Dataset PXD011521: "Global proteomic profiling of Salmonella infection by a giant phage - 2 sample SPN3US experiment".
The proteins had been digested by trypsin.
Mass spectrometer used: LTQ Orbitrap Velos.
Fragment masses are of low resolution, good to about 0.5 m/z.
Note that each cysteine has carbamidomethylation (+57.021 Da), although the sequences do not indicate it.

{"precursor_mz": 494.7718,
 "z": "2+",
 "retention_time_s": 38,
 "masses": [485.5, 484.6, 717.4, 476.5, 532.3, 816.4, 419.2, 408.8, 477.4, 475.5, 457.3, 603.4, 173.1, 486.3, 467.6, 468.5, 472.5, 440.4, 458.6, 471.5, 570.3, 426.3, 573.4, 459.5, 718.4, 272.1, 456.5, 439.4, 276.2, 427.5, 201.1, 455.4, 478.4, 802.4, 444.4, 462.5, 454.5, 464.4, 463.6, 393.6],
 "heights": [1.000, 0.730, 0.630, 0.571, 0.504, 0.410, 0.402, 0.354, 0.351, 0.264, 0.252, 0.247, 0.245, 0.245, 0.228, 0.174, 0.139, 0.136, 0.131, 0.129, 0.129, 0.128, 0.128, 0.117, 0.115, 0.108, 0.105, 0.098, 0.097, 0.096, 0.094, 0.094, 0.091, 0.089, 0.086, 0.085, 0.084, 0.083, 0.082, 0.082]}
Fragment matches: 173.1: b2, 272.1: b3, 276.2: y2, 408.8: y7^2, 419.2: y3, 444.4: y8^2, 457.3: b5, 485.5: prec-H2O^2, 532.3: y4, 570.3: b6, 603.4: y5, 717.4: y6, 718.4: y6 iso1, 816.4: y7
Proposed peptides: {"TAVNAIE[Methyl]TR": "90%"}
PTMs: methylation on E7 | Theoretical neutral mass: 987.5349 Da | Mass error: -5.9 ppm | Matched intensity: 50% | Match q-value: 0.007 | Precursor neutral mass: 987.529 Da | Order not fixed by the main ion series: T8-R9